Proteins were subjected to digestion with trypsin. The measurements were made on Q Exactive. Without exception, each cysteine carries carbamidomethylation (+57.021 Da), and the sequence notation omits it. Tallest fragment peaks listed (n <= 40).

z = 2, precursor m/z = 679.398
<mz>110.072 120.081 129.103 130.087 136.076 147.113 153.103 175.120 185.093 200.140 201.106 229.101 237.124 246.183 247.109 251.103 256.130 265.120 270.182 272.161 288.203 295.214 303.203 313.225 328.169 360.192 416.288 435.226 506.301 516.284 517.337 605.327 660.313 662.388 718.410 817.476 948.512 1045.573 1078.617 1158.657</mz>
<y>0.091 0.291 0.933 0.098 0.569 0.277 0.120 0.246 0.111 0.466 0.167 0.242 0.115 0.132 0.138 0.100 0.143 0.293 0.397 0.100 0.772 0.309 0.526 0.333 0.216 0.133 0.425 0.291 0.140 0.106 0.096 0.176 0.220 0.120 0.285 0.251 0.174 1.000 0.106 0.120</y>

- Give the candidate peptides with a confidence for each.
  AKLPMVITTDLR
Confidence in the match: 99%
Alternative assignments: none close

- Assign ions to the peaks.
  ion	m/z
y1	175.120
b2	200.140
y2	288.203
b3-18	295.214
b3	313.225
PMV internal	328.169
y5	605.327
y6	718.410
y7	817.476
y8	948.512
y9	1045.573
y10	1158.657

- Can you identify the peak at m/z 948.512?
  The identity of the m/z 948.512 peak is y8: the last 8 residues (MVITTDLR), charge 1+.

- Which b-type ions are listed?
  b2 and b3.

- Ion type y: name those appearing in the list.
  y1, y2, y5, y6, y7, y8, y9 and y10.

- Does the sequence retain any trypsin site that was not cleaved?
  Count: 1. Location: after K2.